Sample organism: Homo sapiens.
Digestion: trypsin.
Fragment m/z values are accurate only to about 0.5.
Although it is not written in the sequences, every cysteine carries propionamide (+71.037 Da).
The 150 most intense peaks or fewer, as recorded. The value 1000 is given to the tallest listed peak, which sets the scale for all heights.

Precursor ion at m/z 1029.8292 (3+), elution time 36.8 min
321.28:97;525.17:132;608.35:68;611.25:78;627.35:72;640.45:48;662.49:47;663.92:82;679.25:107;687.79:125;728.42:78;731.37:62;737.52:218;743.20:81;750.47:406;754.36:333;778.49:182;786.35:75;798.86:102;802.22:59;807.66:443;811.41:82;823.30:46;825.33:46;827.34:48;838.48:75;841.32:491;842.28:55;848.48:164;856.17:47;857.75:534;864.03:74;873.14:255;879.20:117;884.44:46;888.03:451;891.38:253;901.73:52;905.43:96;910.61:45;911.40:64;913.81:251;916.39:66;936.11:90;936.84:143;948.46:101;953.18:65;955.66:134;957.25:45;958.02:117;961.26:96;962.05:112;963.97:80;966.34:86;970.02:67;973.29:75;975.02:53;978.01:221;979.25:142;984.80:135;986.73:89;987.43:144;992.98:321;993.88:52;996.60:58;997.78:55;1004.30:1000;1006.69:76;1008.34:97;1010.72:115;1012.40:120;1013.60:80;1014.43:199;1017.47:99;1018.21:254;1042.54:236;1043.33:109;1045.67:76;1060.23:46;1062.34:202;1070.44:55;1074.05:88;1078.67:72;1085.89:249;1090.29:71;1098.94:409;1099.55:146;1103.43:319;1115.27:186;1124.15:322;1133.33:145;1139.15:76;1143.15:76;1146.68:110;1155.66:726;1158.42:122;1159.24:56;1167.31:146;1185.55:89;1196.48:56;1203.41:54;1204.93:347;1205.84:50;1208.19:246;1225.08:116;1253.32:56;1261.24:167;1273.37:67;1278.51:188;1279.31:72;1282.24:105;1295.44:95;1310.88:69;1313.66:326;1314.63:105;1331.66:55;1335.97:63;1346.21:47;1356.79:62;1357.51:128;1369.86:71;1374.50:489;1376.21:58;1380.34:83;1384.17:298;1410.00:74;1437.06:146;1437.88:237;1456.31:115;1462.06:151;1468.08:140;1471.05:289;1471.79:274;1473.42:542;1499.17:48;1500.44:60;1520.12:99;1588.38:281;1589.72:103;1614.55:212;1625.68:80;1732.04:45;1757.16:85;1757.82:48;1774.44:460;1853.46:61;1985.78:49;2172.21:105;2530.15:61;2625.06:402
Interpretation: SNDTNFVLGNAQIVDWPIVYSNDGFCK, probability 90%
Modified residues: only the fixed ones
Elemental formula: C138H203N35O44S
Calculated mass: 3086.4444 Da
Intensity explained: 55%
From protein: Voltage-gated delayed rectifier potassium channel KCNH1 (KCNH1, O95259)
Protein's organism: Homo sapiens
Measured neutral mass: 3086.466 Da
Order not shown by the fragments: S1-N5
Marked peaks: y8 (1004.30), y20++ (1155.66), b14 (1473.42), y14++ (857.75), y7 (841.32), b13 (1374.50), b16++ (888.03), y13++ (807.66), y19++ (1098.94), y12++ (750.47), y21++ (1204.93), y6 (754.36), y11 (1313.66), b20++ (1124.15), b18++ (992.98), y9 (1103.43), b25++ (1384.17), b26++ (1471.05), b8 (891.38), y15++ (913.81), b19++ (1042.54), y16++ (978.01), b14++ (737.52), y13 (1614.55), b10 (1062.34), y22++ (1278.51), b20-H2O++ or b11-H2O (1115.27), y14-H2O++ (848.48), b26-H2O++ (1462.06), b21++ (1167.31), b11 (1133.33), b17++ (936.84), y4 (525.17), b13++ (687.79), b21-H2O++ (1158.42), b22++ (1225.08), y20-H2O++ (1146.68), b6 (679.25), y11 isotope (1314.63), b23++ (1282.24), y13-H2O++ (798.86), b9 (948.46), y2 (321.28), y11-H2O (1295.44), b14-H2O++ (728.42), b24++ (1310.88), y7 isotope (842.28), y18++ (1070.44), b16-NH3 (1757.82), y7-H2O (823.30)